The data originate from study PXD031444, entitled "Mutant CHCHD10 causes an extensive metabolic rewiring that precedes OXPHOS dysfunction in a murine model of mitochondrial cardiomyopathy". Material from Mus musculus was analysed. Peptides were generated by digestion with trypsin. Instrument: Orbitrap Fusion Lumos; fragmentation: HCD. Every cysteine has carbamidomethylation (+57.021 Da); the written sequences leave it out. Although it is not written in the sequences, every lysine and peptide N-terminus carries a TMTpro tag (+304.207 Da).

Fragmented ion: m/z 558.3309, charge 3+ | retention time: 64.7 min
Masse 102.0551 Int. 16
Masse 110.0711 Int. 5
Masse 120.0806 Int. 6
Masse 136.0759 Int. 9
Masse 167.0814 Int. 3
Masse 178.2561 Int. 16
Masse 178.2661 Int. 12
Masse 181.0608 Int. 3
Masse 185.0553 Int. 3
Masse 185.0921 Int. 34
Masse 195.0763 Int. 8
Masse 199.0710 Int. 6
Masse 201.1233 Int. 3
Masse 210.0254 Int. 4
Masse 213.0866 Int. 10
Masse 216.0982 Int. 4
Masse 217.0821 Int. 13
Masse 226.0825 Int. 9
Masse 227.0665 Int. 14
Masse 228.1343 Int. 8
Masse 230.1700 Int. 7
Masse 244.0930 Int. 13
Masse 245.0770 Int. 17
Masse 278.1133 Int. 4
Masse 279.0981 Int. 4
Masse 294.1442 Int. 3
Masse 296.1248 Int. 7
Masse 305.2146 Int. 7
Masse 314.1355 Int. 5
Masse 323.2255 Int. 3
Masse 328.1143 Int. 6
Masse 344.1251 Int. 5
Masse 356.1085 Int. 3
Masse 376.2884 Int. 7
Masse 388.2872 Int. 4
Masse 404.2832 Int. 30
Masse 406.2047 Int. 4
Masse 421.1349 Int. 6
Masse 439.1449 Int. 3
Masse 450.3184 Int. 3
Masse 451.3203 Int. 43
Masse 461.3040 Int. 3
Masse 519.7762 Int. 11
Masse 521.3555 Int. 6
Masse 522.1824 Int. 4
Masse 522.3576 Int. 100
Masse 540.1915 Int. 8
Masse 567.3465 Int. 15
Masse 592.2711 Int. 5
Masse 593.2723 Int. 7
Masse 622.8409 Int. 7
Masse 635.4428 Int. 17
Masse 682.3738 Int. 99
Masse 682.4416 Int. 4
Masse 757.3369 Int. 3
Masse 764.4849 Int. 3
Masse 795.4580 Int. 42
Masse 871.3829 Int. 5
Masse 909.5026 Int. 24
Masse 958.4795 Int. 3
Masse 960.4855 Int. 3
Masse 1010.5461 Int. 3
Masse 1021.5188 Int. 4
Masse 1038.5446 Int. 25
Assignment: VYDLNEIAK
Estimated probability: 99%
Modifications: only the fixed ones; Chemical formula: C64[13C]14H127N13[15N]4O22; Calculated mass: 1671.9693 Da; Error: +1.0 ppm
Annotation:
522.3576 y2
682.3738 b3
451.3203 y1
795.4580 b4
404.2832 b1
1038.5446 b6
909.5026 b5
635.4428 y3
102.0551 imm. E
567.3465 b2
244.0930 int NE
226.0825 int NE-H2O
136.0759 imm. Y
228.1343 int LN
305.2146 tag ion
376.2884 a1
279.0981 int YD
1021.5188 b6-NH3
216.0982 int NE-CO
764.4849 y4
1010.5461 a6